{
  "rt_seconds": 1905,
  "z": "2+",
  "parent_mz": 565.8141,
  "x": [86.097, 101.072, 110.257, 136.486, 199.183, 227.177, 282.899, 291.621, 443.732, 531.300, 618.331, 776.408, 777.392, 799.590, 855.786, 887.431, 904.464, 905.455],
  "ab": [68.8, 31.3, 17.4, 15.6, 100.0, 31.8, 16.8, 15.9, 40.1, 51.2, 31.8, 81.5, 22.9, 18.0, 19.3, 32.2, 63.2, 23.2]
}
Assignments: 531.30 -> y4; 618.33 -> y5; 776.41 -> y7; 904.46 -> y8; 227.18 -> b2; 887.43 -> y8-17; 443.73 -> y8-18^2+; 199.18 -> a2; 86.10 -> imm L/I; 101.07 -> imm Q
Suggested sequence: LIQSASPTWK
ID confidence: high, 90%
Lower-ranked matches: n/a
Mods: none | Matched intensity: 78% | Backbone bonds with an ion: 4 of 9 | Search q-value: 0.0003

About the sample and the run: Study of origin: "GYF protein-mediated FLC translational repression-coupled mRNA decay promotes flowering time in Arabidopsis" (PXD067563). Biological source: Arabidopsis thaliana. Conditions of this sample: material: seedlings; time: 1 week old; genotype: gyf-1 complemented with pGYF1-GYF1-GFP; treatment: GFP-Trap pull-down; extract: GFP-Trap immunoprecipitate, on-bead digest. Proteolytic enzyme: trypsin. Instrument: Orbitrap Eclipse (fragmentation by HCD).